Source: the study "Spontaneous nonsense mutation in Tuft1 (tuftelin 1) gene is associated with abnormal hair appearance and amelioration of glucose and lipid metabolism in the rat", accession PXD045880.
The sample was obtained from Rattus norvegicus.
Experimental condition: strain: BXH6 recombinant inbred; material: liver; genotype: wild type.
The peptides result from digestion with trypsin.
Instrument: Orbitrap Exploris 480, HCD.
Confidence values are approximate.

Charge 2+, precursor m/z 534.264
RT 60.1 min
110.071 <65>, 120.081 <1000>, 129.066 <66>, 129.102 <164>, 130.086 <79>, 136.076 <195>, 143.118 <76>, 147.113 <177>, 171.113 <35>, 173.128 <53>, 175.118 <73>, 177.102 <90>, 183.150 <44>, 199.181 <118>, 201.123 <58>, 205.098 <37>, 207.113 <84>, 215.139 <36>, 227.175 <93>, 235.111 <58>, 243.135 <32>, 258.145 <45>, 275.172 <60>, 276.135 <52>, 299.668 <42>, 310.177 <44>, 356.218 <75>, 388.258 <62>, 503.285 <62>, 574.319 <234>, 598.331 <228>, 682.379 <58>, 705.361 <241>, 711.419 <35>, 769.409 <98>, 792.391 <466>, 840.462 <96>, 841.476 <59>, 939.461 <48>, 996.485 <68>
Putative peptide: AGFSMADLQK (0.99)
Modified residues: none
Share of listed intensity explained: 63%
Neutral mass: 1066.513 Da
Residues the ladder does not order: none
Assignments: 120.081 imm F; 129.066 b2+; 129.102 y1-H2O+; 130.086 y1-NH3+; 147.113 y1+; 177.102 internal GF-CO; 205.098 internal GF; 258.145 y2-NH3+; 275.172 y2+; 276.135 b3+; 388.258 y3+; 503.285 y4+; 574.319 y5+; 705.361 y6+; 792.391 y7+; 939.461 y8+; 996.485 y9+